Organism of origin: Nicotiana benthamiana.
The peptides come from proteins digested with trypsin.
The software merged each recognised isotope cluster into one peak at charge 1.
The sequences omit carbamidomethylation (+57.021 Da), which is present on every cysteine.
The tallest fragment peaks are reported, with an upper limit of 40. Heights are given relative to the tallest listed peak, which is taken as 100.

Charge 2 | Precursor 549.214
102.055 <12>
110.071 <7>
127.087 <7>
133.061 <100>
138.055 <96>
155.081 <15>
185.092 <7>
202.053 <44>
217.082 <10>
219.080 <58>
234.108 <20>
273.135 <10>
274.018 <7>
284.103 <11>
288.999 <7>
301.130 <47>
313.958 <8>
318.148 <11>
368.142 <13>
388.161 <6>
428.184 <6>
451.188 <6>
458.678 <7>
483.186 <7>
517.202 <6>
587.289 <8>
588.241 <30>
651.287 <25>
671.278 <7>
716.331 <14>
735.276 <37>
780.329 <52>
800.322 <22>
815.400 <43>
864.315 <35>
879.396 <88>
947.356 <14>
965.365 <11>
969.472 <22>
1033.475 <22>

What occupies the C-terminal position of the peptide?
Asparagine (N).

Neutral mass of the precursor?
Mass (neutral) 1096.413 Da, computed as (m/z − 1.00728) × 2.

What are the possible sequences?
1. YHSEAM(ox)ETN (99%)

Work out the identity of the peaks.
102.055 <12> [immonium E]
110.071 <7> [immonium H]
127.087 <7> [n/a]
133.061 <100> [y1]
138.055 <96> [n/a]
155.081 <15> [n/a]
185.092 <7> [n/a]
202.053 <44> [n/a]
217.082 <10> [y2-NH3]
219.080 <58> [n/a]
234.108 <20> [y2]
273.135 <10> [a2]
274.018 <7> [n/a]
284.103 <11> [n/a]
288.999 <7> [n/a]
301.130 <47> [b2]
313.958 <8> [n/a]
318.148 <11> [n/a]
368.142 <13> [b6++]
388.161 <6> [b3]
428.184 <6> [n/a]
451.188 <6> [n/a]
458.678 <7> [y8-H2O++]
483.186 <7> [b8++]
517.202 <6> [b4]
587.289 <8> [n/a]
588.241 <30> [b5]
651.287 <25> [n/a]
671.278 <7> [b6-CH4SO]
716.331 <14> [n/a]
735.276 <37> [b6]
780.329 <52> [n/a]
800.322 <22> [b7-CH4SO]
815.400 <43> [n/a]
864.315 <35> [b7]
879.396 <88> [n/a]
947.356 <14> [b8-H2O]
965.365 <11> [b8]
969.472 <22> [n/a]
1033.475 <22> [n/a]

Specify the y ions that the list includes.
y1 and y2.

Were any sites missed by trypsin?
Missed cleavages: none.

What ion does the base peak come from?
m/z 133.061 is assigned as y1, that is, the last residue (N), charge 1+.

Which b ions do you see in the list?
b2, b3, b4, b5, b6, b7 and b8.